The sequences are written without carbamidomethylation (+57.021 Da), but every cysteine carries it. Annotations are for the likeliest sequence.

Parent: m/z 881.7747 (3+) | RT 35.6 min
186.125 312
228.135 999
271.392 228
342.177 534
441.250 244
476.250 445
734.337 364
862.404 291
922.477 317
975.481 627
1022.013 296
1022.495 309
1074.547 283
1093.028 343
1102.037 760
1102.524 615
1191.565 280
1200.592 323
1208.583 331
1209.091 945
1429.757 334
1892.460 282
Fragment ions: {"y4": 476.25, "y6": 734.34, "y7": 862.40, "y8": 975.48, "y9": 1074.55, "y12": 1429.76, "y16(2+)": 922.48, "y18(2+)": 1022.01, "y19(2+)": 1102.04, "y21(2+)": 1208.58, "b2": 228.14, "b3": 342.18, "b4": 441.25, "y19-H2O(2+)": 1093.03}
Proposed peptide: VQNVCAQGEDILNKVLQEESQNK - 99%
Modifications: only the fixed ones; Precursor mass error: +2.0 ppm; Cleavages seen: 11 of 22; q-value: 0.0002

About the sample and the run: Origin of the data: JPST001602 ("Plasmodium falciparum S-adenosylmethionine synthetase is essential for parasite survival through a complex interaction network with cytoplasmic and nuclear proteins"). Sample conditions: organism: Plasmodium falciparum; strain: NF54; extract: streptavidin pull-down of biotinylated proteins; method: nanoLC-MS/MS Orbitrap Exploris 480 DDA positive mode. The proteins had been digested by trypsin. Fragmentation was done with HCD.